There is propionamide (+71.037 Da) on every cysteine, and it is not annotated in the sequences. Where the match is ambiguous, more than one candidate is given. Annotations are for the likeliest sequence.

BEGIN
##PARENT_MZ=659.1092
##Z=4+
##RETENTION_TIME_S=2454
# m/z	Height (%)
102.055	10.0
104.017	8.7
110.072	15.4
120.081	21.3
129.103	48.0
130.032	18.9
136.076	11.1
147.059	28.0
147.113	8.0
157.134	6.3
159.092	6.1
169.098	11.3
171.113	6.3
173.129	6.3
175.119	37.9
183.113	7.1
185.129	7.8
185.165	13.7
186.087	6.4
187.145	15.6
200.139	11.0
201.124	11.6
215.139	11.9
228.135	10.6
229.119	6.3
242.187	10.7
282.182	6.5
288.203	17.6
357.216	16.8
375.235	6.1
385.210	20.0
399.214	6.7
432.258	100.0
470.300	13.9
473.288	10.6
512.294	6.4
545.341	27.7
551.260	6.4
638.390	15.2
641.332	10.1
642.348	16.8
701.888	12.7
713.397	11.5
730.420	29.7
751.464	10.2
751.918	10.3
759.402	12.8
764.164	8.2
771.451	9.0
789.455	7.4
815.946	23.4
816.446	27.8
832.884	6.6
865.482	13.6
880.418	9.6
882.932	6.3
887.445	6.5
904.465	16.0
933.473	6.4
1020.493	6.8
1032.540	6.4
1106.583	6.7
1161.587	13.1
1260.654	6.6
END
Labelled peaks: 102.055 (E immonium); 110.072 (H immonium); 157.134 (internal-AI-CO); 169.098 (internal-PA); 171.113 (internal-IG); 173.129 (internal-TV-CO); 175.119 (y1); 183.113 (internal-TV-H2O); 185.129 (internal-AI); 186.087 (internal-AN); 187.145 (internal-IT-CO); 200.139 (internal-QV-CO); 201.124 (internal-TV); 215.139 (internal-IT); 228.135 (internal-QV); 229.119 (internal-DL); 242.187 (b2); 282.182 (internal-LPA); 357.216 (b3); 375.235 (y3); 432.258 (y4); 470.300 (b4); 545.341 (y5); 638.390 (b6); 701.888 (b13++); 713.397 (y7-NH3); 730.420 (y7); 751.464 (b7); 815.946 (b15++); 816.446 (b15++ isotope); 865.482 (b16++); 882.932 (y16-NH3++); 887.445 (y8-NH3); 904.465 (y8); 933.473 (y17-NH3++); 1260.654 (y23++)
Rank 1: LKDLPAITLDGHQVEVCANIGTVR
Chance of being right: 0.99
Elemental formula: C114H193N33O36S; Calculated mass: 2632.4007 Da; Matched intensity: 61%; Residues whose order the peaks leave open: P5-A6, T8-Q13, V14-E15, A18-N19, T22-V23

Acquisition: For digestion, trypsin was used. Instrument of acquisition: Q Exactive.